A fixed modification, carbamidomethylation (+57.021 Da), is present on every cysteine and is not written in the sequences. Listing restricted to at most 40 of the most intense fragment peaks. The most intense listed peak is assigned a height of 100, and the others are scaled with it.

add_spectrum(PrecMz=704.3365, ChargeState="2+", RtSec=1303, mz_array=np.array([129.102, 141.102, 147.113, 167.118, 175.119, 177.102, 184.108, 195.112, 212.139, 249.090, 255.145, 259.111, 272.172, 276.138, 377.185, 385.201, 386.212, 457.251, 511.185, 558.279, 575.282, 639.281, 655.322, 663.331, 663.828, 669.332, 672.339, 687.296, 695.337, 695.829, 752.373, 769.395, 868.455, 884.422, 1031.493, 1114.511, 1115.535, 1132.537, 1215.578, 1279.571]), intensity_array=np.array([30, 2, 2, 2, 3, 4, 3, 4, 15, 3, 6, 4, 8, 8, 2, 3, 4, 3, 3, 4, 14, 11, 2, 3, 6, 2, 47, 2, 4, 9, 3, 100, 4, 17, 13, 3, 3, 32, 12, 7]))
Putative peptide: KM(ox)TFDPNTANPR
Confidence in the match: almost certain, 99%
Error: -2.0 ppm | Cleavages seen: 10 of 11 | Protein: B30.2/SPRY domain-containing protein (si:ch211-14a17.10, A0A8P4GA14) | Location: 1398-1409 | Protein's organism: Dicentrarchus labrax | Stretches of unproven order: N7-T8
Annotated peaks: y7 = 769.40, y6 = 672.34, y10 = 1132.54, y8 = 884.42, b2-CH4SO = 212.14, b5-CH4SO = 575.28, y9 = 1031.49, y11-CH4SO = 1215.58, b5 = 639.28, prec-NH3^2+ = 695.83, b2 = 276.14, y2 = 272.17, y11 = 1279.57, y2-NH3 = 255.15, prec-H2O^2+ = 695.34, y3 = 386.21, b2-NH3 = 259.11, y4 = 457.25, internal-M(ox)T = 249.09, y7-NH3 = 752.37, y1 = 175.12, y7^2+ = 385.20, internal-M(ox)TFD = 511.19, y6-NH3 = 655.32, b3 = 377.19

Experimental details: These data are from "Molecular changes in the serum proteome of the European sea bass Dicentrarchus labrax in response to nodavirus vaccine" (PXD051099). This sample is of Dicentrarchus labrax origin. The protein sample was treated with trypsin for digestion. The data come from Orbitrap Exploris 480.